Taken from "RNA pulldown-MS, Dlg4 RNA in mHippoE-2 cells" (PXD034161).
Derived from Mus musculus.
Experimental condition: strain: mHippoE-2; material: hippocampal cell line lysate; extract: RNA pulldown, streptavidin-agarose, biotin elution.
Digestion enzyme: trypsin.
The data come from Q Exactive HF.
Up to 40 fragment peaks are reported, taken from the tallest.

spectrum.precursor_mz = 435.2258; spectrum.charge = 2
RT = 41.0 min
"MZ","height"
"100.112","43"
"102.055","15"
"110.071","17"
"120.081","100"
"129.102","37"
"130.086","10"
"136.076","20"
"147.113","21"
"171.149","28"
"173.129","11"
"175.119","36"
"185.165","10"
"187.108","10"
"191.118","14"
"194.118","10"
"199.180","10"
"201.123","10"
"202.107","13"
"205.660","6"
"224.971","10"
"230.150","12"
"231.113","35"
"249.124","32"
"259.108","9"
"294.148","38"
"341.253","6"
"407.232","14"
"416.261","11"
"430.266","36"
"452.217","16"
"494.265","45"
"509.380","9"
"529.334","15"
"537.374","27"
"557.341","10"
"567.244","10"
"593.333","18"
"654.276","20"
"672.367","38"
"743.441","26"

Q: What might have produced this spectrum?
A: EFVSIM[+15.9949]K - 0.99

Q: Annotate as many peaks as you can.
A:
- 102.055: a1
- 120.081: immonium F
- 129.102: y1-H2O
- 130.086: y1-NH3
- 147.113: y1
- 230.150: y2-CH4SO
- 249.124: a2
- 259.108: b2-H2O
- 294.148: y2
- 407.232: y3
- 430.266: y4-CH4SO
- 494.265: y4
- 529.334: y5-CH4SO
- 593.333: y5

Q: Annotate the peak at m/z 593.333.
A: m/z 593.333 = y5; the last 5 residues (VSIMK), charge 1+.

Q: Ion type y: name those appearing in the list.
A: y1, y2, y3, y4 and y5.